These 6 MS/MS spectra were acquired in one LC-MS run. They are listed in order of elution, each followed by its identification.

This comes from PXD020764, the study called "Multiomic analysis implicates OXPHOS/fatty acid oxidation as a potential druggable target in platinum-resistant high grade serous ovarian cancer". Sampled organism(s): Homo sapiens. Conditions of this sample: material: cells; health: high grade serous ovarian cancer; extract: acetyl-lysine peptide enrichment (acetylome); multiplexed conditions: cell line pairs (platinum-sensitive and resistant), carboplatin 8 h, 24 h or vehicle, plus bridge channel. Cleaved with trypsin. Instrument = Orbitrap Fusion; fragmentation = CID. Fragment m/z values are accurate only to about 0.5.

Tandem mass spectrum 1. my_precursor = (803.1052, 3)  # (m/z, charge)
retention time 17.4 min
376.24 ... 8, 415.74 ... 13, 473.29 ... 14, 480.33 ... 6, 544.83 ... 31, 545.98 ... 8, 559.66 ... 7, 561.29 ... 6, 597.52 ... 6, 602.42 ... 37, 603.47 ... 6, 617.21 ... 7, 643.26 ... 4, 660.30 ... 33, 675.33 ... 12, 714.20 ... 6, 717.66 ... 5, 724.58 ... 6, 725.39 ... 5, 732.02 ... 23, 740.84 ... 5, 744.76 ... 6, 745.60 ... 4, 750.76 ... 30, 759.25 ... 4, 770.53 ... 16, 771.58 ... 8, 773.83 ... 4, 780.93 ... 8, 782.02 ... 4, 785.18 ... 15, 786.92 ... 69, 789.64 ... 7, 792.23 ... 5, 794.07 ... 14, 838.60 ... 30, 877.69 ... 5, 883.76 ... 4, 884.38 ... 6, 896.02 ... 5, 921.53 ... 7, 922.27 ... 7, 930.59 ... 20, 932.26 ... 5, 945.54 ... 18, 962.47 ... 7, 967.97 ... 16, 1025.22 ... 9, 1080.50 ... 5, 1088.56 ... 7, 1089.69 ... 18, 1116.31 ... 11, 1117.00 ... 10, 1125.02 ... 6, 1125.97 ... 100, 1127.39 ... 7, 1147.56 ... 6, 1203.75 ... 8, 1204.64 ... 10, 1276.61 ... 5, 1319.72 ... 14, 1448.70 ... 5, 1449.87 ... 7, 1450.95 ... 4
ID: [TMT6plex]-EEEDK[TMT6plex]DDEEK[TMT6plex]PK[TMT6plex] (very strong, 99%)
Mass error: +0.0 ppm
Precursor neutral mass: 2406.294 Da
Marked peaks: {"376.24": "y1+", "415.74": "y3++", "473.29": "y2+", "480.33": "y4++", "544.83": "y5++", "602.42": "y6++", "617.21": "b3+", "660.30": "b7++ or y7++", "789.64": "b9++", "838.60": "y8++", "896.02": "y9++", "967.97": "b10++", "1025.22": "y11++", "1088.56": "y5+", "1089.69": "b5+", "1203.75": "y6+", "1204.64": "b6+", "1319.72": "b7+", "1448.70": "b8+"}

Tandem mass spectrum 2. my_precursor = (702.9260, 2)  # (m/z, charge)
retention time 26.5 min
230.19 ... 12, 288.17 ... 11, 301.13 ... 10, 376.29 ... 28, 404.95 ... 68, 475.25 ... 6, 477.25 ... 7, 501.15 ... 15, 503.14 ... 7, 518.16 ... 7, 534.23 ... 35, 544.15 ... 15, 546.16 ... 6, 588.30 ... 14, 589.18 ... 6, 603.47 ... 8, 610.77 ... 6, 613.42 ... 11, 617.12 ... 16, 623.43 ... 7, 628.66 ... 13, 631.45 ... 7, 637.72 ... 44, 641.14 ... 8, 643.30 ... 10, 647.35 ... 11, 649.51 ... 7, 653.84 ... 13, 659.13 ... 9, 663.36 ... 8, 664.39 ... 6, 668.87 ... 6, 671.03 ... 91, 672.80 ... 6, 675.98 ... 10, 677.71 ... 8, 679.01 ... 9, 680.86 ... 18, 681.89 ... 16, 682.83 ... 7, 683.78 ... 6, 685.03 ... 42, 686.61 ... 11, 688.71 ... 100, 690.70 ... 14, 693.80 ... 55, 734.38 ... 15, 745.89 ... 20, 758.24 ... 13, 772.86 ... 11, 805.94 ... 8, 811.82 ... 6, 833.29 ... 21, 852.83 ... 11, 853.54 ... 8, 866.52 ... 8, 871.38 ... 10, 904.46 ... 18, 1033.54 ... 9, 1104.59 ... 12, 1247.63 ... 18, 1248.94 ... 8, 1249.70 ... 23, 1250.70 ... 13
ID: [TMT6plex]-AAEK[Acetyl]SIGTK[TMT6plex] (very strong, 99%)
Mass error: -1.1 ppm
Precursor neutral mass: 1403.837 Da
Marked peaks: {"301.13": "b1+", "376.29": "y1+", "477.25": "y2+", "501.15": "b3+", "534.23": "y3+", "643.30": "a4+", "647.35": "y4+", "693.80": "parent-H2O++", "734.38": "y5+", "758.24": "b5+", "871.38": "b6+", "904.46": "y6+", "1033.54": "y7+", "1104.59": "y8+"}

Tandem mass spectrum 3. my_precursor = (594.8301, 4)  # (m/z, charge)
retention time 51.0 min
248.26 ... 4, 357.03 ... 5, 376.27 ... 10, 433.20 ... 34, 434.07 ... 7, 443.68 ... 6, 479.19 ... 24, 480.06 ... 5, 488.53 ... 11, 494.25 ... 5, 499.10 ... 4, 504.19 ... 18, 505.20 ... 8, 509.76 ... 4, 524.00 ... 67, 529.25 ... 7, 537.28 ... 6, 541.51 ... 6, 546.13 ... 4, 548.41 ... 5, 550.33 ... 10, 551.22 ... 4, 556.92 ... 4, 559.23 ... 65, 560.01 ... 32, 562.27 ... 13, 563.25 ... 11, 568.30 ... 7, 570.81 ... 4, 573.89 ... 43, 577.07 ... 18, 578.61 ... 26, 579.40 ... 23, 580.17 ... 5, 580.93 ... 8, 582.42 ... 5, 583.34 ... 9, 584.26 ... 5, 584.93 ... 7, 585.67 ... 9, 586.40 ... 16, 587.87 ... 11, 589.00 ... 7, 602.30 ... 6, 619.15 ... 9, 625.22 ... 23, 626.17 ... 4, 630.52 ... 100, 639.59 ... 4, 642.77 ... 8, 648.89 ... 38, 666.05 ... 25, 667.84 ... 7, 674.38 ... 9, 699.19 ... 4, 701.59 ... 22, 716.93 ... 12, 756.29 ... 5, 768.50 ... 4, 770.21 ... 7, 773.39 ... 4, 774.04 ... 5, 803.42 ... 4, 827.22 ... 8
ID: [TMT6plex]-VASGSTATAAAGPSC[Carbamidomethyl]ALK[Acetyl]AGK[TMT6plex] (very strong, 99%)
Mass error: +1.2 ppm
Precursor neutral mass: 2375.291 Da
Marked peaks: {"376.27": "y1+", "433.20": "y2+", "434.07": "y2+ 13C", "504.19": "y3+", "524.00": "b10++", "550.33": "b11-H2O++", "559.23": "b11++", "587.87": "b12++", "630.52": "y10++", "666.05": "y11++", "674.38": "y4+", "701.59": "y12++", "803.42": "b7+"}

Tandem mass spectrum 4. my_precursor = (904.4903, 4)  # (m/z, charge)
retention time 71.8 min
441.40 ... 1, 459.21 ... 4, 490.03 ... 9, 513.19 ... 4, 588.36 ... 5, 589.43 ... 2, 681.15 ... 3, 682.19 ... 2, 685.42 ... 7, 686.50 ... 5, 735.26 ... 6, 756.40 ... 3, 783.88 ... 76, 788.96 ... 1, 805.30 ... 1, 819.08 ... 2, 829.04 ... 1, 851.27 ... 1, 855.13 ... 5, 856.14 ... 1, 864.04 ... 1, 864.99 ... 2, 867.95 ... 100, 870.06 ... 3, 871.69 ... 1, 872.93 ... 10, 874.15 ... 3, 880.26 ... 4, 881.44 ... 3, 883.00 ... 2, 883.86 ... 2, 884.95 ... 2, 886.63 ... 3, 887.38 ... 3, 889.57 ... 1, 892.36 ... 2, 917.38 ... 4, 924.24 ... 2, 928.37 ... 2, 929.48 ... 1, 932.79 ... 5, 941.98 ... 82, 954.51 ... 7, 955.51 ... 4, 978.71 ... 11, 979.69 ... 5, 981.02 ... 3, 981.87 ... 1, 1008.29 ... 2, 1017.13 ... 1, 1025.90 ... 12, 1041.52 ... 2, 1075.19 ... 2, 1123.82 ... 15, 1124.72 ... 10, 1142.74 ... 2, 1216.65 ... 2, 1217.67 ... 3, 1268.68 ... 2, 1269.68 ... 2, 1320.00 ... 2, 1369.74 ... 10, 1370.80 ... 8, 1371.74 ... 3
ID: [TMT6plex]-TQPPTTVSTGK[Acetyl]PTSQVPAPPPPAQPPPAAVEAAR (very strong, 99%)
Mass error: +0.4 ppm
Precursor neutral mass: 3613.932 Da
Marked peaks: {"459.21": "b2+", "490.03": "y10++", "685.42": "b11++", "867.95": "y18++", "941.98": "b16++", "954.51": "b7+", "955.51": "b7+ 13C", "1025.90": "b18++", "1075.19": "y22++", "1123.82": "y23++", "1369.74": "b11+", "1370.80": "b11+ 13C"}

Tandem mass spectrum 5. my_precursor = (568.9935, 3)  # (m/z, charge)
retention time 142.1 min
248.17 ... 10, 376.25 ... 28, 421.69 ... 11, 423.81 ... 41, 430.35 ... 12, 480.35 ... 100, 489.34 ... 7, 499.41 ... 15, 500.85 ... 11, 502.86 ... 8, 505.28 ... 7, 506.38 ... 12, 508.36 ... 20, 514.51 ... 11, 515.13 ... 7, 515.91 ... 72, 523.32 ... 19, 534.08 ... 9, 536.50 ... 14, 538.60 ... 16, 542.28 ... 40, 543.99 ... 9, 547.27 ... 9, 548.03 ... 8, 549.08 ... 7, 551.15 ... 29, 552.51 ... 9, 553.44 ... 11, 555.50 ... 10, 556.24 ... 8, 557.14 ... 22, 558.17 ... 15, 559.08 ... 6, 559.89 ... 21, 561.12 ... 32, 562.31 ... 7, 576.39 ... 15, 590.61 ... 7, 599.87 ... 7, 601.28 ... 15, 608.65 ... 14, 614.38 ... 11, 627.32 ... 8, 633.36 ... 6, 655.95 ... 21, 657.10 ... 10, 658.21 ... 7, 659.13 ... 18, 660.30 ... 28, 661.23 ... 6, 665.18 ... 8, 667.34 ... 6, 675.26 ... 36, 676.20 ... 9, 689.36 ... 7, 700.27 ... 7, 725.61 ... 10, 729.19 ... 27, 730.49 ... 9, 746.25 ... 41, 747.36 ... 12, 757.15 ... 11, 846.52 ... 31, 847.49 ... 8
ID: [TMT6plex]-AFIVWLANGDTLR (strong, 90%)
Mass error: +1.5 ppm
Precursor neutral mass: 1703.959 Da
Marked peaks: {"423.81": "b5++", "430.35": "y8++", "480.35": "b6++", "515.91": "b7++", "523.32": "y9++", "561.12": "y5+", "562.31": "y5+ 13C", "601.28": "b9++", "660.30": "b4+", "661.23": "b4+ 13C", "675.26": "y6+", "676.20": "y6+ 13C", "700.27": "b11-H2O++", "746.25": "y7+", "747.36": "y7+ 13C", "846.52": "b5+", "847.49": "b5+ 13C"}

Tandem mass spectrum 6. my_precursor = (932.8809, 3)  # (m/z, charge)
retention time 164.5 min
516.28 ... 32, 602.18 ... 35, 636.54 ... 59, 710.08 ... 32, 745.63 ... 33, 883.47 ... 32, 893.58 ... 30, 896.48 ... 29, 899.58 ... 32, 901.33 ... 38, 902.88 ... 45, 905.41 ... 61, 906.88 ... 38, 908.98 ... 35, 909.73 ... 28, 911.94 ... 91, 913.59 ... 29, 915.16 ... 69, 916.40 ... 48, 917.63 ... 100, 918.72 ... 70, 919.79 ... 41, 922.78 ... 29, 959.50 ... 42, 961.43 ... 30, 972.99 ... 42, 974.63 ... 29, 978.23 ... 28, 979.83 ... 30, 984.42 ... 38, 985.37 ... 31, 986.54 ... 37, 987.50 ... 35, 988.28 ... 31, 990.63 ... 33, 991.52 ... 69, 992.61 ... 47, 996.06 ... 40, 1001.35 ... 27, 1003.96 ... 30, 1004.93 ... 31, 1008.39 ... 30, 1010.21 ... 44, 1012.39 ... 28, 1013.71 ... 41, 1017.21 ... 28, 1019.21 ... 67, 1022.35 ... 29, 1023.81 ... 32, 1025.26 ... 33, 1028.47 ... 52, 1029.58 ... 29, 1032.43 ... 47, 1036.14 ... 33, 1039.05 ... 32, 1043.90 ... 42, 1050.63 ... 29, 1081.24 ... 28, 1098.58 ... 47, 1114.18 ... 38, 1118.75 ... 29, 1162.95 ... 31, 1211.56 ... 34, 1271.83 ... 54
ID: [TMT6plex]-IGSGGFGLIYLAFPTNK[TMT6plex]PEK[TMT6plex] (strong, 90%)
Mass error: +0.5 ppm
Precursor neutral mass: 2795.621 Da
Marked peaks: {"883.47": "y11++", "959.50": "y4+", "1025.26": "y14++", "1098.58": "y15++ or b17++", "1211.56": "b19++", "1271.83": "y7+"}